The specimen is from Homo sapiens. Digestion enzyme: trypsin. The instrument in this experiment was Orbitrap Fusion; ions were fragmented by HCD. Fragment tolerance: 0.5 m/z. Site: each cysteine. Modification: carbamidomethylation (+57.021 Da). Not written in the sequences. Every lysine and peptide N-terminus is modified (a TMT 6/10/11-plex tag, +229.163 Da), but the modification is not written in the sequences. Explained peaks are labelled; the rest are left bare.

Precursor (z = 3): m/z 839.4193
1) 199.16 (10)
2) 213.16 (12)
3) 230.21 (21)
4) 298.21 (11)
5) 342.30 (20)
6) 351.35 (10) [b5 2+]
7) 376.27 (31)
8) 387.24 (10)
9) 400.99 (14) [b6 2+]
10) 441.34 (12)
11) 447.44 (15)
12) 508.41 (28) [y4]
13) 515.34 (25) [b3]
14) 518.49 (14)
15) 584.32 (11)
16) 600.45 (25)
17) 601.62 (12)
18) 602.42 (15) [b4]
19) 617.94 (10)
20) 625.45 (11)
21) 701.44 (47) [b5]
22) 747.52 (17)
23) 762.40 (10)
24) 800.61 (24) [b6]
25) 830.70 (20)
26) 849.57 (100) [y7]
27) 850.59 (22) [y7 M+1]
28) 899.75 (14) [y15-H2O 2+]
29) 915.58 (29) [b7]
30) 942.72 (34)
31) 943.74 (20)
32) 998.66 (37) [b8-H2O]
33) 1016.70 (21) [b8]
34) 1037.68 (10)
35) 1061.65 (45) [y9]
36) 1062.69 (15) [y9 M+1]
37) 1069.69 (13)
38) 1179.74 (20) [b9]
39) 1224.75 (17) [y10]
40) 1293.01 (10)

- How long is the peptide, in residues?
  Residue count: 20.

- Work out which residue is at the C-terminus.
  R (arginine).

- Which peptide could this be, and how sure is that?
  1) DAVSVVDTYLYPDPEDVFSR, high

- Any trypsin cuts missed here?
  Missed cleavages: none.

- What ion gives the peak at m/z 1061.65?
  Peak at m/z 1061.65, assigned y9: the last 9 residues (PDPEDVFSR), charge 1+.